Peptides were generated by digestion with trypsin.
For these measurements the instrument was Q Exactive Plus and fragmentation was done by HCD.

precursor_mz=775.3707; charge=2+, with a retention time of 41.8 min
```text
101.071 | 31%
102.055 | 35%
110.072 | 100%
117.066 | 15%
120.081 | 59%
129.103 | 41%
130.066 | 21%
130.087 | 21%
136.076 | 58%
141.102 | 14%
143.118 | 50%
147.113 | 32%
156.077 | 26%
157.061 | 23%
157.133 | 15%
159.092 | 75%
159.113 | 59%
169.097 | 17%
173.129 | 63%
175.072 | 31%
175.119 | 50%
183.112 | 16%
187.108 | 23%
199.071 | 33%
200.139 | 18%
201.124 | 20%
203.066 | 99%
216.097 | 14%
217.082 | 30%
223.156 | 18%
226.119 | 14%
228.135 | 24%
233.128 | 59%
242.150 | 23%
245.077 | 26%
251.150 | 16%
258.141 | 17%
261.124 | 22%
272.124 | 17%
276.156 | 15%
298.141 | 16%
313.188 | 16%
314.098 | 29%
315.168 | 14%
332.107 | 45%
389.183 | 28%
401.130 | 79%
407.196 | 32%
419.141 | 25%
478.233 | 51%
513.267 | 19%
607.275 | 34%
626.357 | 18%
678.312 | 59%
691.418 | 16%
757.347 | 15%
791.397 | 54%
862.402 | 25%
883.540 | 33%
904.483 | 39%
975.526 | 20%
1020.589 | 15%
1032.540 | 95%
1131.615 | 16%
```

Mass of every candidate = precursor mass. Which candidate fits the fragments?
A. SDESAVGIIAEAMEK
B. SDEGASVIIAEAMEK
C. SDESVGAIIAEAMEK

The answer is C, SDESVGAIIAEAMEK. Match counts for b and y ions: 12 for A, 10 for B and 14 for C.

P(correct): 0.99
What each peak is: 102.055: imm E, 129.103: y1-H2O, 130.087: y1-NH3, 147.113: y1, 175.072: a2, 203.066: b2, 228.135: int. VGA, 242.150: int. GAI, 272.124: int. AEA, 276.156: y2, 314.098: b3-H2O, 315.168: int. SVGA, 332.107: b3, 389.183: y3-H2O, 401.130: b4-H2O, 407.196: y3, 419.141: b4, 478.233: y4, 607.275: y5, 678.312: y6, 791.397: y7, 904.483: y8, 975.526: y9, 1032.540: y10, 1131.615: y11